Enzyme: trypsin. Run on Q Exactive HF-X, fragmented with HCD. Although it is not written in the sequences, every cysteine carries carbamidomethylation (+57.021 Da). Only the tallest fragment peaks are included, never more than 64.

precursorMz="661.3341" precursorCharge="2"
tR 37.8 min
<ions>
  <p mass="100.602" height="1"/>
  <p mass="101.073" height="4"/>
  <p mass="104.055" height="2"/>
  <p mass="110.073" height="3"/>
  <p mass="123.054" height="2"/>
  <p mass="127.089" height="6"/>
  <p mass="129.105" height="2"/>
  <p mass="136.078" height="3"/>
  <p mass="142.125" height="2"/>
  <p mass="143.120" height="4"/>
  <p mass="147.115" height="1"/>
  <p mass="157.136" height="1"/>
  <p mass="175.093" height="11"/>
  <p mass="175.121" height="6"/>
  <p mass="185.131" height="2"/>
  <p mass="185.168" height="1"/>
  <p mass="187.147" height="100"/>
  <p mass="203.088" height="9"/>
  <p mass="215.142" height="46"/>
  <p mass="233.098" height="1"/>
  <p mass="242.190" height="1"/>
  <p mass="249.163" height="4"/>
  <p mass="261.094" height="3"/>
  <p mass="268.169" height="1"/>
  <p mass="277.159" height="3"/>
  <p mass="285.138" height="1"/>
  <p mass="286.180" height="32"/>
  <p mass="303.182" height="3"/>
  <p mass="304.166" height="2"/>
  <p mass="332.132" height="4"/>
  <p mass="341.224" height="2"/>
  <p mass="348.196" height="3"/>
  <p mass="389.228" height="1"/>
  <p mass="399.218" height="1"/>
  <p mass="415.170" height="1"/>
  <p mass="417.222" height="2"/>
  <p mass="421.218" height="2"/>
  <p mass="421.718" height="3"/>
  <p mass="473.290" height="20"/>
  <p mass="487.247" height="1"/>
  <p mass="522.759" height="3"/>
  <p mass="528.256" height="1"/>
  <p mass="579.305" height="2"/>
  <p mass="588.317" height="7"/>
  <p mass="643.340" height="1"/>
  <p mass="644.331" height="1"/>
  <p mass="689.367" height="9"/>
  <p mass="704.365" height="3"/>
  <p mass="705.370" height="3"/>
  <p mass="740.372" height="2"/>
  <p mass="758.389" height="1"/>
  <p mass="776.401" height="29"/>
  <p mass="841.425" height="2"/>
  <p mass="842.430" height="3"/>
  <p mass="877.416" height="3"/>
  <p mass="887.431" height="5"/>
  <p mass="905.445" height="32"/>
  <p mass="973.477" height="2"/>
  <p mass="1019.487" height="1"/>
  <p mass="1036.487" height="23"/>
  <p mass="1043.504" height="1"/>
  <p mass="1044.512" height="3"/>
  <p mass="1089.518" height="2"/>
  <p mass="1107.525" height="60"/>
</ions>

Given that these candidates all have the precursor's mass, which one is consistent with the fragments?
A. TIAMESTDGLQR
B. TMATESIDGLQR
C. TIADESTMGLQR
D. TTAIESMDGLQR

Candidate A.

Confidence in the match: 99%
Labelled peaks: 187.147 -> a2 | 1107.525 -> y10 | 215.142 -> b2 | 286.180 -> b3 | 905.445 -> y8 | 776.401 -> y7 | 1036.487 -> y9 | 473.290 -> y4 | 175.093 -> AM-CO internal | 203.088 -> AM internal | 689.367 -> y6 | 588.317 -> y5 | 175.121 -> y1 | 887.431 -> y8-H2O | 101.073 -> imm(Q) | 332.132 -> AME internal | 303.182 -> y2 | 261.094 -> ME internal | 1089.518 -> y10-H2O | 417.222 -> b4 | 104.055 -> imm(M) | 185.131 -> IA internal | 528.256 -> b5-H2O | 268.169 -> b3-H2O | 389.228 -> a4 | 233.098 -> ME-CO internal | 157.136 -> IA-CO internal | 1019.487 -> b10 | 758.389 -> y7-H2O
Further peaks fit a co-eluting peptide: YLAMHGLTEER (2+), giving 277.159 -> b2 | 304.166 -> y2 | 348.196 -> b3 | 704.365 -> y6 | 841.425 -> y7 | 1043.504 -> y9